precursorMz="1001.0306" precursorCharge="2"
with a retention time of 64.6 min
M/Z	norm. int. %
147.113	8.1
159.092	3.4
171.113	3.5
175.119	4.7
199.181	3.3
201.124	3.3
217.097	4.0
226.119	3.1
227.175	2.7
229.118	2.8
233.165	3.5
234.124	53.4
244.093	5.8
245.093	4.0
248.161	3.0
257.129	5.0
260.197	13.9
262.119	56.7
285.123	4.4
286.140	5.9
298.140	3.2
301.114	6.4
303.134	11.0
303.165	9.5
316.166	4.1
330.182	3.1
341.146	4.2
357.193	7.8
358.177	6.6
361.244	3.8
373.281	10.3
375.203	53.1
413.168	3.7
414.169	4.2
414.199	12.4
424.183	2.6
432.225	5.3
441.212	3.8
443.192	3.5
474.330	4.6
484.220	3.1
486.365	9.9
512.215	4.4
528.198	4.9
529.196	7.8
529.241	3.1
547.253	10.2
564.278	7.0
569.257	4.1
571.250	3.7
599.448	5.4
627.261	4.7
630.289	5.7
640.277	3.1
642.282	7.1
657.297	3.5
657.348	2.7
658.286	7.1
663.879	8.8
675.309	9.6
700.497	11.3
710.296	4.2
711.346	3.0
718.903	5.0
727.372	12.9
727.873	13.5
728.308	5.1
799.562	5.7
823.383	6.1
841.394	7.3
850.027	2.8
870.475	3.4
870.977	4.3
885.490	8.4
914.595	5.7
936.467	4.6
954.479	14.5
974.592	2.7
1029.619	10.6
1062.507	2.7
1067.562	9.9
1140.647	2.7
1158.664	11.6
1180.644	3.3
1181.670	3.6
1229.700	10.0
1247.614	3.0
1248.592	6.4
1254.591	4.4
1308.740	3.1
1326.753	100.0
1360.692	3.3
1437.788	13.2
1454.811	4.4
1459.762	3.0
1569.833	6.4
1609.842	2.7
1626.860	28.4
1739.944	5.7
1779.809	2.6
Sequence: NFLGDQPAEDDVTLLILK
Chance of being right: 0.99
Modified residues: none | Formula: C90H145N21O30 | Calculated mass: 2000.0466 Da | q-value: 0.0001 | Protein: Sll1365 protein (sll1365, P74554) | Position in protein: 614-631 | Measured neutral mass: 2000.047 Da | Residues whose order the peaks leave open: N1-F2
Annotated peaks: 147.113: y1; 171.113: int(LG); 199.181: int(LL-CO); 201.124: int(VT); 226.119: int(QP); 227.175: int(LL); 234.124: a2; 244.093: int(DQ); 245.093: b2-NH3; 260.197: y2; 262.119: b2; 286.140: int(LGD); 298.140: int(PAE); 301.114: int(GDQ); 341.146: int(DQP); 357.193: b3-H2O; 358.177: b3-NH3; 373.281: y3; 375.203: b3; 413.168: int(PAED); 414.199: int(LGDQ); 432.225: b4; 486.365: y4; 529.241: b5-H2O; 547.253: b5; 599.448: y5; 627.261: int(PAEDDV); 657.297: b6-H2O; 658.286: b6-NH3; 663.879: y12^2; 675.309: b6; 700.497: y6; 718.903: y13-H2O^2; 799.562: y7; 870.475: y16^2; 870.977: y16^2 13C; 914.595: y8; 1029.619: y9; 1140.647: y10-H2O; 1158.664: y10; 1229.700: y11; 1308.740: y12-H2O; 1326.753: y12; 1437.788: y13-NH3; 1454.811: y13; 1569.833: y14; 1609.842: y15-NH3; 1626.860: y15; 1739.944: y16

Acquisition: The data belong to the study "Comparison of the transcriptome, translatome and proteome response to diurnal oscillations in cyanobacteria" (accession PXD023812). The sample comes from Synechocystis sp. PCC 6803 substr. GT-I. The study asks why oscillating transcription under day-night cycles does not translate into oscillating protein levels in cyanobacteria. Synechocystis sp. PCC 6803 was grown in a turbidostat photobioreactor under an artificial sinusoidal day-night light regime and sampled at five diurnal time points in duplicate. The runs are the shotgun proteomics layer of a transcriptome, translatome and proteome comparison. Digestion: trypsin. Mass spectrometer Q Exactive HF, fragmentation HCD.